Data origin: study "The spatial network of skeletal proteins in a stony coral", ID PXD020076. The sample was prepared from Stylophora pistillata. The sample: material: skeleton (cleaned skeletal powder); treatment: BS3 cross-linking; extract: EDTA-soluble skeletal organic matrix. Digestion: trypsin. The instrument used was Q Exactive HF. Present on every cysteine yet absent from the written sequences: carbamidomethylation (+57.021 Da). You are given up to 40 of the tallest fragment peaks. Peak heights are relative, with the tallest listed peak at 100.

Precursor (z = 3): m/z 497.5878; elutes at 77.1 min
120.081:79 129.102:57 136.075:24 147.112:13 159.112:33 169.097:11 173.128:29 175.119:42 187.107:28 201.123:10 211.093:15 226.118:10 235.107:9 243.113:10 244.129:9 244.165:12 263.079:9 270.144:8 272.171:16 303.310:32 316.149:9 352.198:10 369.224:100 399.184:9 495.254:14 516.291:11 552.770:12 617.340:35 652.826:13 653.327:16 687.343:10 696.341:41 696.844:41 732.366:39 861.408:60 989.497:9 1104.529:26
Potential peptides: {"VSSLDKEDTFPPR": "99%"}
Modified residues: none | Formula: C65H103N17O23 | Calculated monoisotopic mass: 1489.7413 Da | Explained intensity: 77% | Bond coverage: 11 of 12 | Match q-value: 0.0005 | Protein match: UPF0577 protein KIAA1324-like (AWC38_SpisGene5271, A0A2B4SJ47) | Location: 196-208 | Residues the ladder does not order: S3-L4
What each peak is:
* 120.081 = immonium F
* 159.112 = a2
* 169.097 = b2-H2O
* 173.128 = internal SL-CO
* 175.119 = y1
* 187.107 = b2
* 201.123 = internal SL
* 244.129 = internal DK
* 272.171 = y2
* 316.149 = internal SLD
* 352.198 = y3-NH3
* 369.224 = y3
* 495.254 = y8^2+
* 516.291 = y4
* 552.770 = y9^2+
* 617.340 = y5
* 652.826 = y11^2+
* 653.327 = y11^2+ isotope
* 687.343 = y12-H2O^2+
* 696.341 = y12^2+
* 696.844 = y12^2+ isotope
* 732.366 = y6
* 861.408 = y7
* 989.497 = y8
* 1104.529 = y9